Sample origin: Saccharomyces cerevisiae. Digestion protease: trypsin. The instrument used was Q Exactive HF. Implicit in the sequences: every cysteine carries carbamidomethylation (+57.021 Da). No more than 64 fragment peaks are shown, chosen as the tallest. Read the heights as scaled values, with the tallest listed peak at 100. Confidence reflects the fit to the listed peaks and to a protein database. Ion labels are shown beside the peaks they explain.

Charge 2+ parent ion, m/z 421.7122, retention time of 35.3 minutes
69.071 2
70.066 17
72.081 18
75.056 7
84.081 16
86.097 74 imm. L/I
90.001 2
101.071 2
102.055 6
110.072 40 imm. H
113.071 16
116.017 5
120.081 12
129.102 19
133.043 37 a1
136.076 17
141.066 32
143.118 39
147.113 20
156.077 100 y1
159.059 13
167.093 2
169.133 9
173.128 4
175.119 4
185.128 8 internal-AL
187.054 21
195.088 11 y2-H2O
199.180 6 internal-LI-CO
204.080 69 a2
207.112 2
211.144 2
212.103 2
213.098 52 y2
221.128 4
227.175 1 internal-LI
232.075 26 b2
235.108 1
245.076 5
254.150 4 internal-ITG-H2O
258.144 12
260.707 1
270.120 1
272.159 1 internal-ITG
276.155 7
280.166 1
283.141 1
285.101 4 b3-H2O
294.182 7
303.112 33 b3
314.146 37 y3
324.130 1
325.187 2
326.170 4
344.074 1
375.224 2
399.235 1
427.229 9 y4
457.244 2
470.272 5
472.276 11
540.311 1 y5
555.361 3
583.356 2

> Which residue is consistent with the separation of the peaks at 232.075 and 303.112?
Delta = 71.037; match: alanine (A) (residue mass 71.037).

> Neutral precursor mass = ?
841.410 Da, from (m/z − 1.00728) × 2.

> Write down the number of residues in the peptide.
Length: 8 residues.

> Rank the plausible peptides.
CAALITGH
Probability: 98%

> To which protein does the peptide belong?
Adenosine kinase (ADO1, P47143), residues 121 to 128.

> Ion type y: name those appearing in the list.
y1, y2, y3, y4 and y5.

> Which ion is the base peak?
m/z 156.077 corresponds to y1, i.e. the last residue (H), charge 1+.

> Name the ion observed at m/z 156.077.
It is y1 at m/z 156.077: the last residue (H), charge 1+.